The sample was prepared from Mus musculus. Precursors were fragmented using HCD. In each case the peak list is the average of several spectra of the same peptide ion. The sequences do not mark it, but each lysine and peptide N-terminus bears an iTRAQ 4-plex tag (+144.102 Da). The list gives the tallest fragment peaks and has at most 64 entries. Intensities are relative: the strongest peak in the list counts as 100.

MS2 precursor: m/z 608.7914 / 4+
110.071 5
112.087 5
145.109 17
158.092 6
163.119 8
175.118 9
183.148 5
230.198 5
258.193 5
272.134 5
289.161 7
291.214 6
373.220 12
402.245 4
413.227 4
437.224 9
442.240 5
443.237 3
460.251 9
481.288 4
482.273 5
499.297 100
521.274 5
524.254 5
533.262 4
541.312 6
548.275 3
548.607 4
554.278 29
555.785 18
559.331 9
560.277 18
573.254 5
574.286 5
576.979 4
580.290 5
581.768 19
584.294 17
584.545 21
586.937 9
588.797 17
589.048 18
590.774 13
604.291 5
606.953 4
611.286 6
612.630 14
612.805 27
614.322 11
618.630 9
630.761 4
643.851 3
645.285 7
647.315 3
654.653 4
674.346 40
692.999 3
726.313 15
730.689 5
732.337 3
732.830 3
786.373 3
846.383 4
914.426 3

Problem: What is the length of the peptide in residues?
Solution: The peptide has 22 residues.

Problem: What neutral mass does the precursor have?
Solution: 2431.136 Da, where the mass equals 4 times (m/z − 1.00728).

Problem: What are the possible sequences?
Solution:
* LDSVDGPGRS(ph)PGRQGDDPIGGR (very high, 99%)

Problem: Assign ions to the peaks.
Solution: 175.118 = y1 | 289.161 = y3 | 402.245 = y4 | 499.297 = y5 | 614.322 = y6 | 786.373 = y8 | 914.426 = y9 | 612.805 = y12++ | 586.937 = y17+++ | 258.193 = b1 | 373.220 = b2 | 460.251 = b3 | 674.346 = b5 | 521.274 = b9++ | 645.285 = b17+++ | 158.092 = y1-NH3 | 272.134 = y3-NH3 | 482.273 = y5-NH3 | 647.315 = y13-H3PO4++ | 442.240 = b3-H2O | 541.312 = b4-H2O | 555.785 = b10-H3PO4++ | 230.198 = a1 | 584.294 = precursor-H3PO4++++ | 604.291 = precursor-H2O++++ | 611.286 = internal PGRQGD | 112.087 = R-NH3 immonium | 145.109 = intact tag | 584.545 = precursor-H3PO4++++ iso1

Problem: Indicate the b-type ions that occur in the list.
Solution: b1, b2, b3, b5, b9 and b17.

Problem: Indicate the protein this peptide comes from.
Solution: Tensin-3 (Tns3, Q5SSZ5), residues 743 to 764.